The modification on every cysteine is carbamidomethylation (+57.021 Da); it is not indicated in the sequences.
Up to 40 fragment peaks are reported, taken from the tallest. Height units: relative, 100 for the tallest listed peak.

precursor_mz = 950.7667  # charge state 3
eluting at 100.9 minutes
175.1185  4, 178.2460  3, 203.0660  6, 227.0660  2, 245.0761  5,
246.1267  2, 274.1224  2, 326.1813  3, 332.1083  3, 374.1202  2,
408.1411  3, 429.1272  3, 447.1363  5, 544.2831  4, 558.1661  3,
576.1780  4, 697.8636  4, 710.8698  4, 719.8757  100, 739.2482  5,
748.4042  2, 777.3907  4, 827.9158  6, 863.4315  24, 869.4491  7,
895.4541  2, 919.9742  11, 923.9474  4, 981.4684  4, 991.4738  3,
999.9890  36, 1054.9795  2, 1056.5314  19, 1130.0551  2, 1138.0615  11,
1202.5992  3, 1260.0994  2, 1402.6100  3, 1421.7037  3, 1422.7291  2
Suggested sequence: SDEDEYICIATDPTTNRPVESNPAR
Estimated probability: 99%
Chemical formula: C117H184N34O47S
Monoisotopic mass: 2849.2774 Da
Share of listed intensity explained: 91%
Bond coverage: 14 of 24
Source protein: Basement membrane proteoglycan (unc-52, Q06561)
Position in protein: 1566-1590
Species: Caenorhabditis elegans
Neutral mass: 2849.278 Da
Fragment ions:
y1 175.1185
b2 203.0660
internal DE-H2O 227.0660
internal DE 245.0761
internal IC-CO 246.1267
internal IC 274.1224
y3-NH3 326.1813
b3 332.1083
internal EDE 374.1202
internal DEY 408.1411
b4-H2O 429.1272
b4 447.1363
y5 544.2831
b5-H2O 558.1661
b5 576.1780
y13-H2O^2 710.8698
y13^2 719.8757
b6 739.2482
y14^2 777.3907
y15^2 827.9158
y16^2 863.4315
y8 869.4491
y17^2 919.9742
y18-NH3^2 991.4738
y18^2 999.9890
y19^2 1056.5314
y20^2 1138.0615
y21^2 1202.5992
y22^2 1260.0994
y13-NH3 1421.7037

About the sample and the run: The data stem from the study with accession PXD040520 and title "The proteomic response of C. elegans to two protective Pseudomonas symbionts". The sample under study is from Caenorhabditis elegans. Sample conditions: material: whole body; genotype: wild type; treatment: Escherichia coli OP50 (control); time: 12 h post L4 (young adult); medium: peptone-free medium plates. Proteolysis was carried out with trypsin. Fragment spectra were generated by HCD and measured on Orbitrap Fusion Lumos.